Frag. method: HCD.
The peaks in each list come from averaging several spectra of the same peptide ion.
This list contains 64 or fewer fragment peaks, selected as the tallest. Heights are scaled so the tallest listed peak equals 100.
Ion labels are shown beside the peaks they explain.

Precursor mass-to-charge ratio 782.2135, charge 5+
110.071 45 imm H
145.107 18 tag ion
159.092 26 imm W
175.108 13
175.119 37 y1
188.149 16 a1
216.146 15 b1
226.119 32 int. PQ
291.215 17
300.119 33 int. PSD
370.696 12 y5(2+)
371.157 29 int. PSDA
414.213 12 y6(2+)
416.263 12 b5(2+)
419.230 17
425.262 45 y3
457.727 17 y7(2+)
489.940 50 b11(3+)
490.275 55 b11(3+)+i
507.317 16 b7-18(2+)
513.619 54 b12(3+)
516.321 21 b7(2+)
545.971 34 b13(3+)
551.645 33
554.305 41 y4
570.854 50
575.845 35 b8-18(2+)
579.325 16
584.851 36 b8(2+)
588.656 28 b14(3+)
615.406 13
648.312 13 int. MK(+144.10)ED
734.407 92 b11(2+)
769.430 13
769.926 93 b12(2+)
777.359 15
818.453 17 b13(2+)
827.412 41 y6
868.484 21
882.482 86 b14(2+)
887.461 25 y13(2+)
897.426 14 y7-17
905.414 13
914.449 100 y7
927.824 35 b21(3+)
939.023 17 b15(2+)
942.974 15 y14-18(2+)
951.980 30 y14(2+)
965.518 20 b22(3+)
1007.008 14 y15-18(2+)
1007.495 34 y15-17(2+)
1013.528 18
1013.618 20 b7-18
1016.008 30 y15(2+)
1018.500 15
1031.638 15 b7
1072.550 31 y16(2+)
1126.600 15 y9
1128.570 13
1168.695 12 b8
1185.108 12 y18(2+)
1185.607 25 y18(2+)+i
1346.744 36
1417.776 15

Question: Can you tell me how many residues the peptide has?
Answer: Number of residues: 30.

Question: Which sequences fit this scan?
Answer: (+144.10)-AEK(+144.10)LTLSHPSDAPQIQEMK(+144.10)EDLVSSWEHIR (confidence 99%)

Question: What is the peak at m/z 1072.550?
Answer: m/z 1072.550 corresponds to y16(2+), i.e. the last 16 residues (IQEMKEDLVSSWEHIR), charge 2+.